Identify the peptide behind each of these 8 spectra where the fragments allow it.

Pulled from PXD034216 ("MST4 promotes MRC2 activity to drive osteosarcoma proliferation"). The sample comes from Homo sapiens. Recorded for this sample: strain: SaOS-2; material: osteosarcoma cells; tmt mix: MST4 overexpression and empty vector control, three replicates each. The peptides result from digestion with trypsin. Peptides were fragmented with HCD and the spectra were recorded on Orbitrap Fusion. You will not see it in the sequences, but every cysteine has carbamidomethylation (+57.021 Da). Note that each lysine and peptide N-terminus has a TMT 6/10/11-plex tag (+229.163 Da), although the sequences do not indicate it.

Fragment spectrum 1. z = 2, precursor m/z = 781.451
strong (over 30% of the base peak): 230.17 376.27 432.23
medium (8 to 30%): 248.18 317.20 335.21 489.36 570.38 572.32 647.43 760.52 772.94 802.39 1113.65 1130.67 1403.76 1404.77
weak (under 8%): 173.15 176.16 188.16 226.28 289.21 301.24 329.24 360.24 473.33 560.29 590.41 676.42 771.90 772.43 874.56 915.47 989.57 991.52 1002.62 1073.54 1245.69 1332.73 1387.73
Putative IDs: unidentified

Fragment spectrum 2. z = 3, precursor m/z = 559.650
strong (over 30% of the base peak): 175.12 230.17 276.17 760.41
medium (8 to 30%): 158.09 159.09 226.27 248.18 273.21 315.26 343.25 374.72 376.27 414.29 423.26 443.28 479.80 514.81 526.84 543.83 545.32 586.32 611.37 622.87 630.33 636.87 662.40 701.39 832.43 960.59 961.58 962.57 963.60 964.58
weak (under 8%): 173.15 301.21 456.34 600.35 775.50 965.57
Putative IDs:
1. EKEIQWETR (0.80)
Fragment matches: 158.09 = y_1-NH3; 159.09 = imm W; 175.12 = y_1; 230.17 = intact tag; 276.17 = y_2; 423.26 = b_3 2+; 479.80 = b_4 2+; 543.83 = b_5 2+; 636.87 = b_6 2+; 701.39 = b_7 2+; 832.43 = y_6

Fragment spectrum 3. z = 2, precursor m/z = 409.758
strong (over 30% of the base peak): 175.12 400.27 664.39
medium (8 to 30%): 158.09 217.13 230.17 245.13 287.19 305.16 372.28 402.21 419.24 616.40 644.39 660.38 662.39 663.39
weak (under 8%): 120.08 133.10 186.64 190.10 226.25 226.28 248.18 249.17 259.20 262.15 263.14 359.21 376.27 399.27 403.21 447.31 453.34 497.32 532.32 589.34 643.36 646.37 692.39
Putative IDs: none found

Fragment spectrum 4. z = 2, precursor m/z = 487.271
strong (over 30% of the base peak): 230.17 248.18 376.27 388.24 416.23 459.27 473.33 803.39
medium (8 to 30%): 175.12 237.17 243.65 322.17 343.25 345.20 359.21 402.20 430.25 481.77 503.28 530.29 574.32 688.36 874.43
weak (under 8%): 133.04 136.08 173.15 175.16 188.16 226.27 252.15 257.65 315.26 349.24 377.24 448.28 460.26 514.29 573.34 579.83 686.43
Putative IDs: unassigned

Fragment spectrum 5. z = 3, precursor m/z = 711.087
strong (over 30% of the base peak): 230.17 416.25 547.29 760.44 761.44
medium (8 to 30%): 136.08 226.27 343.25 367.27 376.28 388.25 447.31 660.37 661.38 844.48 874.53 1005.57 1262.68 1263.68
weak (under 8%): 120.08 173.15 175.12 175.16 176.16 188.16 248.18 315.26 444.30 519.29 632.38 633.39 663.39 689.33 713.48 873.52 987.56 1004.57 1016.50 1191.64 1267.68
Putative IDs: unassigned

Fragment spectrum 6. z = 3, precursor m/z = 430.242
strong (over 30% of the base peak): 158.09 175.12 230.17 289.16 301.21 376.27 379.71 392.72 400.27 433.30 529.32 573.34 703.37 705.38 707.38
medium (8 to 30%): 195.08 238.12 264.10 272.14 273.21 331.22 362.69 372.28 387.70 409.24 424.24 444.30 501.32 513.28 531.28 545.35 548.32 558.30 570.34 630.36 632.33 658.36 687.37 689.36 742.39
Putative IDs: no peptide assigned

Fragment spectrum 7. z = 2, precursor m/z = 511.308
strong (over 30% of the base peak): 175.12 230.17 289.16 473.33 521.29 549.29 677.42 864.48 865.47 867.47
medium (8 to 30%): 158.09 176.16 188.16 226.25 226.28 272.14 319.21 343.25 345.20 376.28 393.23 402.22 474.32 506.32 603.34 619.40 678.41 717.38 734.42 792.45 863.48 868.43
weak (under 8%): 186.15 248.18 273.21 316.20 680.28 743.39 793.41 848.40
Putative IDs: no peptide assigned

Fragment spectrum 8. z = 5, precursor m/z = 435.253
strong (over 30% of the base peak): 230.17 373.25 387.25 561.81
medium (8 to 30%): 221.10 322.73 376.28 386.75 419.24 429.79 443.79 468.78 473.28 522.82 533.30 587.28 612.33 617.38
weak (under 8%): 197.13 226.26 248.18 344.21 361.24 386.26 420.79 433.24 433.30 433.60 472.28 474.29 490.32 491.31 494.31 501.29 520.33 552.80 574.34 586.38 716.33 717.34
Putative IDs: not identified